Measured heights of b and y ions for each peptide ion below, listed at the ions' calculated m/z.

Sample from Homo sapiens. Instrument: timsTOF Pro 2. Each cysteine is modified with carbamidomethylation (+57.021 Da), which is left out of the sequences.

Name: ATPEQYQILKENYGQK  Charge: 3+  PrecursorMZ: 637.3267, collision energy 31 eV
mz = 490.264, height = 35, ann = y8++
mz = 609.299, height = 31, ann = y5
mz = 692.367, height = 31, ann = y11++
mz = 738.342, height = 10, ann = y6
mz = 756.396, height = 29, ann = y12++
mz = 820.918, height = 23, ann = y13++
mz = 866.437, height = 27, ann = y7
mz = 869.444, height = 100, ann = y14++
mz = 979.521, height = 15, ann = y8
mz = 1092.605, height = 23, ann = y9
mz = 1220.663, height = 25, ann = y10

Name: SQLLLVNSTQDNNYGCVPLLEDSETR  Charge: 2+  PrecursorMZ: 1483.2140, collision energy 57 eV
mz = 405.209, height = 100, ann = y3
mz = 607.268, height = 43, ann = y5
mz = 654.419, height = 38, ann = b6
mz = 1059.532, height = 54, ann = y9
mz = 1375.652, height = 75, ann = y12

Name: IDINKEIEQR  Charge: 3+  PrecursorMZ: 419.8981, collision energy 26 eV
mz = 303.178, height = 54, ann = y2
mz = 432.220, height = 52, ann = y3
mz = 456.245, height = 59, ann = b4
mz = 458.746, height = 100, ann = y7++
mz = 515.288, height = 15, ann = y8++
mz = 545.304, height = 51, ann = y4
mz = 572.801, height = 76, ann = y9++
mz = 674.347, height = 50, ann = y5
mz = 713.383, height = 43, ann = b6
mz = 802.442, height = 42, ann = y6
mz = 916.485, height = 57, ann = y7

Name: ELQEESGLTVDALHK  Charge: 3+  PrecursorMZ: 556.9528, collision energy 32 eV
mz = 284.172, height = 100, ann = y2
mz = 392.222, height = 83, ann = y7++
mz = 397.256, height = 59, ann = y3
mz = 583.320, height = 68, ann = y5
mz = 682.388, height = 52, ann = y6
mz = 716.310, height = 58, ann = b6
mz = 783.436, height = 68, ann = y7
mz = 953.541, height = 33, ann = y9
mz = 1040.573, height = 43, ann = y10

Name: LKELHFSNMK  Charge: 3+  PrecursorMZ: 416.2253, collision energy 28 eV
mz = 278.153, height = 91, ann = y2
mz = 371.229, height = 75, ann = b3
mz = 428.240, height = 69, ann = b7++
mz = 479.228, height = 62, ann = y4
mz = 485.261, height = 68, ann = b8++
mz = 503.245, height = 100, ann = y8++
mz = 567.292, height = 36, ann = y9++
mz = 626.297, height = 38, ann = y5
mz = 763.356, height = 52, ann = y6

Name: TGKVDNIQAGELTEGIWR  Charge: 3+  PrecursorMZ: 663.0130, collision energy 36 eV
mz = 361.198, height = 41, ann = y2
mz = 381.201, height = 82, ann = y6++
mz = 428.730, height = 74, ann = b8++
mz = 501.267, height = 46, ann = b5
mz = 502.264, height = 63, ann = y8++
mz = 531.304, height = 54, ann = y4
mz = 557.280, height = 53, ann = b11++
mz = 613.822, height = 71, ann = b12++
mz = 615.310, height = 57, ann = b6
mz = 660.346, height = 43, ann = y5
mz = 664.346, height = 25, ann = b13++
mz = 728.394, height = 100, ann = b7
mz = 757.378, height = 37, ann = b15++
mz = 761.394, height = 72, ann = y6
mz = 856.452, height = 36, ann = b8
mz = 874.478, height = 26, ann = y7
mz = 927.489, height = 21, ann = b9
mz = 1003.521, height = 48, ann = y8
mz = 1060.542, height = 36, ann = y9
mz = 1113.553, height = 25, ann = b11
mz = 1131.579, height = 50, ann = y10
mz = 1226.638, height = 31, ann = b12
mz = 1259.638, height = 36, ann = y11

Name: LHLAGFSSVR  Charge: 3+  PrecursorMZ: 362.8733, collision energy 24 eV
mz = 251.150, height = 66, ann = b2
mz = 274.187, height = 64, ann = y2
mz = 361.219, height = 73, ann = y3
mz = 364.234, height = 39, ann = b3
mz = 435.271, height = 29, ann = b4
mz = 448.251, height = 100, ann = y4
mz = 492.293, height = 85, ann = b5
mz = 595.320, height = 52, ann = y5
mz = 639.361, height = 55, ann = b6
mz = 652.341, height = 37, ann = y6